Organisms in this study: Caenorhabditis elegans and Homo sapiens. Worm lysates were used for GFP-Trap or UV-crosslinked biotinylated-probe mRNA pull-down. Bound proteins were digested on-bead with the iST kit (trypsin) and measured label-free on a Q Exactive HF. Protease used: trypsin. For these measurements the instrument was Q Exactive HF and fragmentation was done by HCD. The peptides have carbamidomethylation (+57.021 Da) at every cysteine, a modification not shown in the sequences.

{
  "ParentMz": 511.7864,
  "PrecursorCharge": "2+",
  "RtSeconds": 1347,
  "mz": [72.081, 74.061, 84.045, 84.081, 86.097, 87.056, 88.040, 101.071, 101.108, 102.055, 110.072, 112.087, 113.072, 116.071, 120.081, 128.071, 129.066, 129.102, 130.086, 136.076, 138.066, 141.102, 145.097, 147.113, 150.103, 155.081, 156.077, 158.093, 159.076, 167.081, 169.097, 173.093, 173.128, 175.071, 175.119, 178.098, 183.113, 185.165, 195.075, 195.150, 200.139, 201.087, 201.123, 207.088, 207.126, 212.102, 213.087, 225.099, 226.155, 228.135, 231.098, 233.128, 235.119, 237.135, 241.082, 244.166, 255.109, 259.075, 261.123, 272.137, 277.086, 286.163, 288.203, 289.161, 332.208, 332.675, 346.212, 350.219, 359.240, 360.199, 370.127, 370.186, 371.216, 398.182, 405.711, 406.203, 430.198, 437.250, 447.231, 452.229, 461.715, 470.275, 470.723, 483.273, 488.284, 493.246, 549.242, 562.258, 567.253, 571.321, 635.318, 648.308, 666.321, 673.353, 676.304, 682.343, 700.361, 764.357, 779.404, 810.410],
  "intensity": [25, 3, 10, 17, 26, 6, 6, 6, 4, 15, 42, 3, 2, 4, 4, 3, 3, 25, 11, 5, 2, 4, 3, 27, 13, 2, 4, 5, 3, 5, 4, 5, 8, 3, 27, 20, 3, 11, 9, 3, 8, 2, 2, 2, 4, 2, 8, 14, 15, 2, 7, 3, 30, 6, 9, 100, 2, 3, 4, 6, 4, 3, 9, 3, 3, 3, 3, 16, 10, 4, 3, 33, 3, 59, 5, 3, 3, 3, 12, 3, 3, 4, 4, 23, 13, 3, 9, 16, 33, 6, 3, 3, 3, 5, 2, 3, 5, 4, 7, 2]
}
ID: IVHSGGIDPK (confident)
Monoisotopic mass: 1021.5556 Da | Intensity explained: 38% | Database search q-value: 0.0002 | Source protein: ATP-dependent zinc metalloprotease YME1 homolog (ymel-1, P54813) | Precursor neutral mass: 1021.558 Da | Order taken from the database: I1-V2, G5-D8
Ion assignments: imm. V = 72.081, imm. K-17 = 84.081, imm. L/I = 86.097, imm. D = 88.040, imm. K = 101.108, imm. H = 110.072, y1-18 = 129.102, y1-17 = 130.086, y1 = 147.113, a2 = 185.165, b2-18 = 195.150, y2-18 = 226.155, int. GGI = 228.135, y2 = 244.166, b3-18 = 332.208, b3 = 350.219, y8^2 = 405.711, b4 = 437.250, y7 = 673.353, b8 = 779.404, y8 = 810.410